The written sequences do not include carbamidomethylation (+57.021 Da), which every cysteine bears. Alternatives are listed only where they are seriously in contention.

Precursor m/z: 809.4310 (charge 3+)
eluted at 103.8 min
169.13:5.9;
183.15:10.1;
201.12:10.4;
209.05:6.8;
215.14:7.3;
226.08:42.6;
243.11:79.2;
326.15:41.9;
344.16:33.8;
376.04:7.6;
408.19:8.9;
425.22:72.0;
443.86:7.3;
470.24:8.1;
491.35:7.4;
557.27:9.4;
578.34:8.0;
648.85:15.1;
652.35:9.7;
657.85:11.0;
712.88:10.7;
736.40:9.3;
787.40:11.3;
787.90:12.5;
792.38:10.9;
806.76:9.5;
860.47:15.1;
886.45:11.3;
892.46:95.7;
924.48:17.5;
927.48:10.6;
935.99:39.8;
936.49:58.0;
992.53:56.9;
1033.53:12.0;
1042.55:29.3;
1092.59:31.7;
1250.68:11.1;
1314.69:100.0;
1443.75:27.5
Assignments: y7 at 886.45; y8 at 1033.53; y11 at 1314.69; y11²⁺ at 657.85; y13²⁺ at 787.40; y15²⁺ at 892.46; y16²⁺ at 935.99; y17²⁺ at 992.53; y19²⁺ at 1092.59; b2 at 243.11; b3 at 344.16; y11-H2O²⁺ at 648.85; y12-H2O²⁺ at 712.88; y15-CH4SO²⁺ at 860.47; y16-NH3²⁺ at 927.48; b2-NH3 at 226.08; b3-H2O at 326.15; b4-H2O at 425.22; int(TV) at 201.12; int(PLMQ) at 470.24; y13²⁺ M+1 at 787.90; y16²⁺ M+1 at 936.49
Suggested sequence: NQTVLSPLMQPLAFHSLVM[Oxidation]QR
Certainty: very likely
Mods: oxidation on M19 | Formula: C107H176N30O30S2 | Theoretical neutral mass: 2425.2610 Da | Share of listed intensity explained: 79% | Bonds covered: 9 of 20 | Residues the ladder does not order: N1-Q2, P7-L8, M9-Q10, P11-A13, H15-R21

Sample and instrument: Organism(s): Homo sapiens. The sample: strain: U2OS; treatment: hydroxyurea; time: 2 h; extract: His10-SUMO-2 conjugate purification (denaturing). Digested with trypsin. The data were collected using HCD fragmentation.